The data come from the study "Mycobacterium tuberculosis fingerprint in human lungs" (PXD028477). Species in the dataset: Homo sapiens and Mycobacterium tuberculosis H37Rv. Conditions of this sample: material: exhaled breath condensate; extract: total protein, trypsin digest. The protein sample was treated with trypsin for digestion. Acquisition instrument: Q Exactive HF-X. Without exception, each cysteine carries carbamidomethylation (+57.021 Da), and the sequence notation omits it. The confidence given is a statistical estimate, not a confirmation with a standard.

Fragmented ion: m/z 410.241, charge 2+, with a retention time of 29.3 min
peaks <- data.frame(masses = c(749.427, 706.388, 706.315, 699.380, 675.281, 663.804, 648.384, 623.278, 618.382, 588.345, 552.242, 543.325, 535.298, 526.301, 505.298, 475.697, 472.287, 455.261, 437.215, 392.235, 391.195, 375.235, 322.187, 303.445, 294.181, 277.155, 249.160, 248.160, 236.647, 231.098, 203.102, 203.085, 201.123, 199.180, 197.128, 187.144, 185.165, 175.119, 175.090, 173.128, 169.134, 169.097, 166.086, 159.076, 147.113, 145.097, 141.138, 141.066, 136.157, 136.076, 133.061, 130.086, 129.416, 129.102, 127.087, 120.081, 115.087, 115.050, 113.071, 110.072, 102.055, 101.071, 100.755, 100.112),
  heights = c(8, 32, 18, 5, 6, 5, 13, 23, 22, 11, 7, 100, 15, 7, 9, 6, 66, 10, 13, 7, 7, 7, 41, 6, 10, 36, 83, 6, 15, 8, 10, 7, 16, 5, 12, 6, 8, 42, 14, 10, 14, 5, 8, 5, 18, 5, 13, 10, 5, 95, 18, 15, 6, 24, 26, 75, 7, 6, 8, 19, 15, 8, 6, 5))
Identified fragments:
m/z 136.076: immonium Y
m/z 169.097: int(AP)
m/z 173.128: int(SL-CO)
m/z 175.119: y1+
m/z 201.123: int(SL)
m/z 236.647: y4++
m/z 249.160: a2+
m/z 277.155: b2+
m/z 375.235: y3+
m/z 455.261: y4-NH3+
m/z 472.287: y4+
m/z 526.301: y5-NH3+
m/z 543.325: y5+
m/z 706.388: y6+
Candidates:
  LYAPSLR (confidence 0.98)
PTMs: none | Chemical formula: C38H62N10O10 | Monoisotopic mass: 818.4650 Da